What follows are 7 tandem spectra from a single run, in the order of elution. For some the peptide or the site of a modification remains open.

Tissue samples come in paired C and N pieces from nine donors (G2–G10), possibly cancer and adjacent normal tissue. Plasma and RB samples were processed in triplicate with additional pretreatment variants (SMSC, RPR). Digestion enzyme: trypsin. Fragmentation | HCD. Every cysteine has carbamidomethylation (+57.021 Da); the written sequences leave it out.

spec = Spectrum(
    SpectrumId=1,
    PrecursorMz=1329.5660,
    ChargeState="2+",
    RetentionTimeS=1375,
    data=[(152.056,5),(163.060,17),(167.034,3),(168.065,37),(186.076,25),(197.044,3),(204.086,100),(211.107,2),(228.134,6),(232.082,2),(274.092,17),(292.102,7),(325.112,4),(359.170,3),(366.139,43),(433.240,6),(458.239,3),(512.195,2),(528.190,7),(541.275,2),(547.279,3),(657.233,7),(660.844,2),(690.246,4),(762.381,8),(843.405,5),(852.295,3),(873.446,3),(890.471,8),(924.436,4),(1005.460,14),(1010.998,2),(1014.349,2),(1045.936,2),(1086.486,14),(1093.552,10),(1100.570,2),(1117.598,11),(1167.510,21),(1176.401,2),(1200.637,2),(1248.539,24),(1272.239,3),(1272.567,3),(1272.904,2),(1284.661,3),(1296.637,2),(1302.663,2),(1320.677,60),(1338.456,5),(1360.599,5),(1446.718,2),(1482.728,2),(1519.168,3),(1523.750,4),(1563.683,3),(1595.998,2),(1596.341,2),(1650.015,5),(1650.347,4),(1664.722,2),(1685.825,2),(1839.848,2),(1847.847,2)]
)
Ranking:
  VQPFNVTQGK carrying about 1541 Da of N-glycan of unsettled composition	0.90
Explained peaks: [(168.065, "HexNAc-2H2O"), (186.076, "HexNAc-H2O"), (204.086, "HexNAc"), (211.107, "b2-NH3"), (228.134, "b2"), (359.170, "internal-PFN"), (366.139, "HexHexNAc"), (433.240, "y4"), (458.239, "internal-PFNV"), (528.190, "Hex2HexNAc"), (660.844, "Y1^2+"), (762.381, "Y2^2+"), (843.405, "Y3^2+"), (873.446, "y8-NH3"), (890.471, "y8"), (924.436, "Y4^2+"), (1005.460, "Y5^2+"), (1117.598, "Y0"), (1320.677, "Y1"), (1523.750, "Y2"), (1685.825, "Y3"), (1847.847, "Y4")]

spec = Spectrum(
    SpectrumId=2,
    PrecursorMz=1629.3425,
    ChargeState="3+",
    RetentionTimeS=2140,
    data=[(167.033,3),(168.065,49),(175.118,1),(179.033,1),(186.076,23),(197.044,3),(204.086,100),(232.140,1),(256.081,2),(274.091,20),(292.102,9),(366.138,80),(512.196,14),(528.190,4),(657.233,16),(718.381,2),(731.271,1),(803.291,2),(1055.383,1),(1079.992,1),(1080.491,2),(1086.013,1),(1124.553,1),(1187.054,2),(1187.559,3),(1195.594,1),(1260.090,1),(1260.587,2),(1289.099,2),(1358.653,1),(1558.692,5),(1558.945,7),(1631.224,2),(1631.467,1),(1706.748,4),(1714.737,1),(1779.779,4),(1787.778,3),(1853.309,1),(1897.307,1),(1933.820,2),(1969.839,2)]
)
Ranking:
  ITPNNN(+2715.96)GTYACFVSNLATGR	0.90
Explained peaks: [(168.065, "HexNAc-2H2O"), (175.118, "y1"), (186.076, "HexNAc-H2O"), (204.086, "HexNAc"), (232.140, "y2"), (274.091, "NeuAc-H2O"), (292.102, "NeuAc"), (366.138, "HexHexNAc"), (512.196, "HexHexNAcFuc"), (528.190, "Hex2HexNAc"), (657.233, "HexHexNAcNeuAc"), (718.381, "y7"), (1124.553, "y10"), (1187.054, "Y1^2+"), (1187.559, "Y1^2+ isotope"), (1195.594, "y11"), (1260.090, "Y1+Fuc^2+"), (1260.587, "Y1+Fuc^2+ isotope"), (1358.653, "y12")]

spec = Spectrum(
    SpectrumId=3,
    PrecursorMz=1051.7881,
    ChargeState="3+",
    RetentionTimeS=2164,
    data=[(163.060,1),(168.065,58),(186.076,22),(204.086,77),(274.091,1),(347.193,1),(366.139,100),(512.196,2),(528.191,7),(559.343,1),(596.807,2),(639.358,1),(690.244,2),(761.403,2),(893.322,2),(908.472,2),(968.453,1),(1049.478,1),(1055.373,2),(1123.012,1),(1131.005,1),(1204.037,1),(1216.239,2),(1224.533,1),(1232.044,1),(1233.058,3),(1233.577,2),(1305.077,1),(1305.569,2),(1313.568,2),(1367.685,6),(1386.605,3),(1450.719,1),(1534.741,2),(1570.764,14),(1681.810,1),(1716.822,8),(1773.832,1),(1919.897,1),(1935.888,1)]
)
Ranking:
  NMTLFSDLVAEK plus an N-glycan near 1785 Da; its composition is open, taking the precursor as the M+1 isotope peak	0.90
Explained peaks: [(168.065, "HexNAc-2H2O"), (186.076, "HexNAc-H2O"), (204.086, "HexNAc"), (347.193, "y3"), (366.139, "HexHexNAc"), (528.191, "Hex2HexNAc"), (559.343, "y5"), (761.403, "y7"), (908.472, "y8"), (968.453, "Y3^2+"), (1049.478, "Y4^2+"), (1367.685, "Y0"), (1570.764, "Y1"), (1773.832, "Y2"), (1935.888, "Y3")]

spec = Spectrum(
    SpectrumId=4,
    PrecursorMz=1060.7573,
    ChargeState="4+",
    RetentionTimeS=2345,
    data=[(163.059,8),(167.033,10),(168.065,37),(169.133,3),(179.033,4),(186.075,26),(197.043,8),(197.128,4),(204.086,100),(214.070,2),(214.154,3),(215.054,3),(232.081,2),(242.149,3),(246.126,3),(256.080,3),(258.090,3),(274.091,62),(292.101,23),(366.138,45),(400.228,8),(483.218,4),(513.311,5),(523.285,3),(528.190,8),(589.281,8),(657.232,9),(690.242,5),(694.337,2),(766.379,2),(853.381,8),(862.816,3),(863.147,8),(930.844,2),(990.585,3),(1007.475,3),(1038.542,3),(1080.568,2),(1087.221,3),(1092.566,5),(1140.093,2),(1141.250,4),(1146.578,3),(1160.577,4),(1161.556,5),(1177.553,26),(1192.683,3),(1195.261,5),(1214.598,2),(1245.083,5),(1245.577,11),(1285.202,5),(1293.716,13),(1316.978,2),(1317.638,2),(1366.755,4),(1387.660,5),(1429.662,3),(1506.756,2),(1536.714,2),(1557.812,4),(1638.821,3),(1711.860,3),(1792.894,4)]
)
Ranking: unidentified

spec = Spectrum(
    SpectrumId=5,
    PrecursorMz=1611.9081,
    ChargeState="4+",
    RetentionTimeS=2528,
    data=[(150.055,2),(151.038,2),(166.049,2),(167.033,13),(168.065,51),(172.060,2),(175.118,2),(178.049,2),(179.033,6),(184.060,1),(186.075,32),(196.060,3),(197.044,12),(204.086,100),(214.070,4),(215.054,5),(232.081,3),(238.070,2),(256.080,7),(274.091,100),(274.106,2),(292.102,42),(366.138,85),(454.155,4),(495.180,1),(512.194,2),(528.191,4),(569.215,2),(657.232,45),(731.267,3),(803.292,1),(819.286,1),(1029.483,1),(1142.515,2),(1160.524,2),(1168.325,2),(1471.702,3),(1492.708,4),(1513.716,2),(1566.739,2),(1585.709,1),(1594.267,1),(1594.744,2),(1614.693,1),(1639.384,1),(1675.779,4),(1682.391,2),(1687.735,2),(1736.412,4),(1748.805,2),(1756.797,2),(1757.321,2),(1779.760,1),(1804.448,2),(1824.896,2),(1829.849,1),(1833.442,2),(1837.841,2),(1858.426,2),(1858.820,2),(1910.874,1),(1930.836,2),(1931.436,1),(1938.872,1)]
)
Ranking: no confident match

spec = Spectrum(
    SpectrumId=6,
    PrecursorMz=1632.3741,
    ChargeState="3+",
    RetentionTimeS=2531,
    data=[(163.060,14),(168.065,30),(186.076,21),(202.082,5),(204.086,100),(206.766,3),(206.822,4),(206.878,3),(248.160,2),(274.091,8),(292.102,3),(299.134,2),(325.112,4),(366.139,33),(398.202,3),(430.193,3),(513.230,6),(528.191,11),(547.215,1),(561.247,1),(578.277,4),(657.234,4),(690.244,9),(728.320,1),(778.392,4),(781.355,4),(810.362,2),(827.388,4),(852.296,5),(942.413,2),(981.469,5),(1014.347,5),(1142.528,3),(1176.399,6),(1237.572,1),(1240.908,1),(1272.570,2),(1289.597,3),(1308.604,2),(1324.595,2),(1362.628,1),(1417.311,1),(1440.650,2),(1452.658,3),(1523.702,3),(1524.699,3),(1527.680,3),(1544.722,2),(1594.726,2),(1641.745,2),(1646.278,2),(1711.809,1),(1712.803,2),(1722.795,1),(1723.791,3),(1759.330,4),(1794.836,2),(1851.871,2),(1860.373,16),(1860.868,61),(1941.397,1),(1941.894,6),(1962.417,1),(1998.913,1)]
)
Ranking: not identified

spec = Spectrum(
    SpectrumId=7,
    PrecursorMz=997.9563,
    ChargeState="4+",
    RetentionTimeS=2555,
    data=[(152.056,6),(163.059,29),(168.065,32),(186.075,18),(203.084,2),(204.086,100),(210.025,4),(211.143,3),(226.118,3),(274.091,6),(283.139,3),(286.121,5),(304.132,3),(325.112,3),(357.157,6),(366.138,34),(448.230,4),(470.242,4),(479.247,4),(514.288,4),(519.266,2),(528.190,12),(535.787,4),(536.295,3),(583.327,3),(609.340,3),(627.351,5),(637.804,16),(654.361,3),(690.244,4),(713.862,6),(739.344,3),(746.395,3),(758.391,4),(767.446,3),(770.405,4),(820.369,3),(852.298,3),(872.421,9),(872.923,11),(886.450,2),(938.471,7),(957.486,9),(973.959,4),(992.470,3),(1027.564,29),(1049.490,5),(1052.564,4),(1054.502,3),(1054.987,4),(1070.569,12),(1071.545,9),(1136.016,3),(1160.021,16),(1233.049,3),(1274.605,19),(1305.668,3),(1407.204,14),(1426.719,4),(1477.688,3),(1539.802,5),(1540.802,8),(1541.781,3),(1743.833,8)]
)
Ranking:
  MATPLLMQALPMGALPQGPMQNATK plus an N-glycan near 1378 Da; its composition is open	0.90
Explained peaks: [(168.065, "HexNAc-2H2O"), (186.075, "HexNAc-H2O"), (203.084, "b2"), (204.086, "HexNAc"), (211.143, "internal-PL"), (226.118, "internal-PQ"), (283.139, "internal-PQG"), (286.121, "b3-H2O"), (304.132, "b3"), (357.157, "internal-PMQ"), (366.138, "HexHexNAc"), (470.242, "internal-PMGAL"), (528.190, "Hex2HexNAc"), (583.327, "internal-PLLMQ"), (609.340, "b6-H2O"), (627.351, "b6"), (654.361, "internal-PLLMQA"), (758.391, "b7"), (886.450, "b8"), (938.471, "Y1^3+"), (957.486, "b9"), (1052.564, "b10-H2O"), (1054.502, "y10-NH3"), (1070.569, "b10"), (1305.668, "Y0^2+"), (1407.204, "Y1^2+"), (1426.719, "b14"), (1539.802, "b15"), (1540.802, "b15 isotope")]